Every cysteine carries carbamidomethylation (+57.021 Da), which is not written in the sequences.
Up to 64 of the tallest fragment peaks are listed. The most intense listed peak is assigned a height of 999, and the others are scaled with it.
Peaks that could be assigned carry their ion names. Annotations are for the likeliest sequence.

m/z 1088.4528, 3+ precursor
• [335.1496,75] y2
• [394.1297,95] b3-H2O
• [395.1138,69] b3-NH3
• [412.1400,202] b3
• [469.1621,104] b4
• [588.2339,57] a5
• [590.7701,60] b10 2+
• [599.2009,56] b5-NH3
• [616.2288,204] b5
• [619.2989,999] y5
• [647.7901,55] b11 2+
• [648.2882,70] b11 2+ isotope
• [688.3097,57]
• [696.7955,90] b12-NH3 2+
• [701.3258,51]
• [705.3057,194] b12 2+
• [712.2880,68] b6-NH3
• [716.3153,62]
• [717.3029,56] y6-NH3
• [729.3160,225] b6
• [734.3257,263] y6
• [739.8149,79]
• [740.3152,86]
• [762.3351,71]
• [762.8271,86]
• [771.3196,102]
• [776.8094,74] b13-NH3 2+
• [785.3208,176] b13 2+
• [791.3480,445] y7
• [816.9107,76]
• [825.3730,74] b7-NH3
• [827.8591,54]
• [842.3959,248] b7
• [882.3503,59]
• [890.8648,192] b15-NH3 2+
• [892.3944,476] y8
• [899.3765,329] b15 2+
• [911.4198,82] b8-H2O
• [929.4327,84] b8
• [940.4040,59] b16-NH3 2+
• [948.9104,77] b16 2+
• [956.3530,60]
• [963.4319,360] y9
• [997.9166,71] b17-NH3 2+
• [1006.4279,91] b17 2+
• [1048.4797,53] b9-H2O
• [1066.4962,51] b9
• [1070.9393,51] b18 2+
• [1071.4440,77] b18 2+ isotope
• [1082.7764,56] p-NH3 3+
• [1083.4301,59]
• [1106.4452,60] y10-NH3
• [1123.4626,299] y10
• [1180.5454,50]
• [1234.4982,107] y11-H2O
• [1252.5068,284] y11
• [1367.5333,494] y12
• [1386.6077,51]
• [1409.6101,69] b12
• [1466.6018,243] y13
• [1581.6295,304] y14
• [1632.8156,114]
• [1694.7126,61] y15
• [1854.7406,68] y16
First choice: CNHGFILSHNNDCIDVDECATGN(deam)GNLCR
Estimated probability: 98%
Modified residues: deamidation on N23
Precursor mass error: +2.5 ppm
Matched intensity: 88%
Bonds covered: 22 of 27
Precursor neutral mass: 3262.337 Da

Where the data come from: Sample origin: Sus scrofa domesticus. Proteins were cut into peptides with trypsin. MS/MS on Q Exactive HF, fragmentation by HCD.